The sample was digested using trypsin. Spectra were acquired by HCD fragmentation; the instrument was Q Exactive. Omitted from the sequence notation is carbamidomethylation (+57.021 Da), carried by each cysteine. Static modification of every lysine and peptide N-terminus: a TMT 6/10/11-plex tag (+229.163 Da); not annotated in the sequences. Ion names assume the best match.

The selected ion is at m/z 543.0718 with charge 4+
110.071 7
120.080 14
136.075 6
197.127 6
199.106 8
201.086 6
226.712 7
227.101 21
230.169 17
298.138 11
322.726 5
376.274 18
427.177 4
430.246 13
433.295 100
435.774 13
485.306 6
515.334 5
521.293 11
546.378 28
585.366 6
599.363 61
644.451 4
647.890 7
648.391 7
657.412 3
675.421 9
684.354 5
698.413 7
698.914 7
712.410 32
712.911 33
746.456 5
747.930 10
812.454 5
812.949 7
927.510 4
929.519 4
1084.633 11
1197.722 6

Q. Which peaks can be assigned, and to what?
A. 376.27 is y1 +K | 433.30 is y2 +G | 546.38 is y3 +I | 675.42 is y4 +E | 746.46 is y5 +A | 644.45 is b2 +GK | 322.73 is b2^2 | 435.77 is b4^2 +PE | 485.31 is b5^2 +V | 1084.63 is b6 +D | 1197.72 is b7 +L | 599.36 is b7^2 | 647.89 is b8^2 +P | 712.41 is b9^2 +E | 747.93 is b10^2 +A | 812.45 is b11^2 +E | 657.41 is y4-H2O | 199.11 is internal-PE-CO | 201.09 is internal-EA | 227.10 is internal-PE | 298.14 is internal-PEA | 427.18 is internal-PEAE | 230.17 is intact tag | 648.39 is b8^2 13C | 712.91 is b9^2 13C | 812.95 is b11^2 13C

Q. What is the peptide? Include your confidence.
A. GKPEVDLPEAEIGK
Conf.: almost certain, 99%
Not ruled out: n/a

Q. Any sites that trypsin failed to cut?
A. No, none.

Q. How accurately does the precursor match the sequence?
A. The calculated m/z is 543.0738, so the error is -3.7 ppm.

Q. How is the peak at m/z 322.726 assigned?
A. The identity of the m/z 322.726 peak is b2^2: the first 2 residues (GK), charge 2+.